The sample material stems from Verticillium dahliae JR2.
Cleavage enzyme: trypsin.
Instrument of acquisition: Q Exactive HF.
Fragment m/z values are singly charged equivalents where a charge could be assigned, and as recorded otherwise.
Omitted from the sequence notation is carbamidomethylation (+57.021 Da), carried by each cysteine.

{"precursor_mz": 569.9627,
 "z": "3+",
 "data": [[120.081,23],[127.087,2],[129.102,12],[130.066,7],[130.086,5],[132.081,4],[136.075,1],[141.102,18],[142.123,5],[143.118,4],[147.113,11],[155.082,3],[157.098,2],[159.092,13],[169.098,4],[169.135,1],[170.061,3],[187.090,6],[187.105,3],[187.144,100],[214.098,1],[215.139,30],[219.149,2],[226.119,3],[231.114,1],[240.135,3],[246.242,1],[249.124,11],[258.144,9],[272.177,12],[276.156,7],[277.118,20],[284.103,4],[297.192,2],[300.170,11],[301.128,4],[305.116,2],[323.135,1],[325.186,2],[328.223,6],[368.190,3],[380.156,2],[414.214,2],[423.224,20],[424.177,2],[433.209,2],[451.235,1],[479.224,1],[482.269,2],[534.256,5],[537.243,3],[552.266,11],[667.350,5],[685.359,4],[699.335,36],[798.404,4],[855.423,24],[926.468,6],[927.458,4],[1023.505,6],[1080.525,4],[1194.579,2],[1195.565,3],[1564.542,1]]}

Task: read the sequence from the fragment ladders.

The precursor at m/z 569.9627, charge 3+, has a neutral mass of 1706.866 Da.

We read the y series from the C-terminus, starting from water plus a proton (19.018):
y1 147.113: +128.095 = K
y2 276.156: +129.043 = E
y3 423.224: +147.068 = F
y4 552.266: +129.042 = E
y5 699.335: +147.069 = F
y6 798.404: +99.069 = V
y7 855.423: +57.019 = G
y8 926.468: +71.045 = A
y9 1023.505: +97.037 = P
y11 1194.579: +171.074 = maybe G + N; order not shown
Mass difference, last y ion to MH+: 513.29 = a gap, not read here

b ions, from the N-terminus, starting at a proton (1.007):
b2 215.139: +214.132 = maybe L/I + T; order not shown
b3 328.223: +113.084 = L/I

Joining the ladders at b 328.223 and y 1194.579: 186.08 = W

That gives <214.132>LW<171.074>PAGVFEFEK; these steps do not settle the rest. Each L may be isoleucine.

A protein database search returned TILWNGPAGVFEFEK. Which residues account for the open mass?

214.132: TI, 214.132 by calculation
171.074: NG, 171.064 by calculation
Total: 1706.867 Da calculated, 1706.866 Da from the precursor.

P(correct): 0.99
Matched peaks:
y1: 147.113
y2: 276.156
y3: 423.224
y4: 552.266
y5: 699.335
y6: 798.404
y7: 855.423
y8: 926.468
y9: 1023.505
y11: 1194.579
b2: 215.139
b3: 328.223
y1-18: 129.102
y1-17: 130.086
y2-18: 258.144
y2-17(2+): 130.066
y4-18: 534.256
b6-18: 667.350
a2: 187.144
int. GP-28: 127.087
int. PA-28: 141.102
int. GP: 155.082
int. GV: 157.098
int. PA: 169.098
int. GPA: 226.119
int. FE-28: 249.124
int. LW-28: 272.177
int. FE: 277.118
int. LW: 300.170
int. WN: 301.128
int. PAGV: 325.186
int. LWN: 414.214
int. GVFE: 433.209
immonium F: 120.081
immonium W: 159.092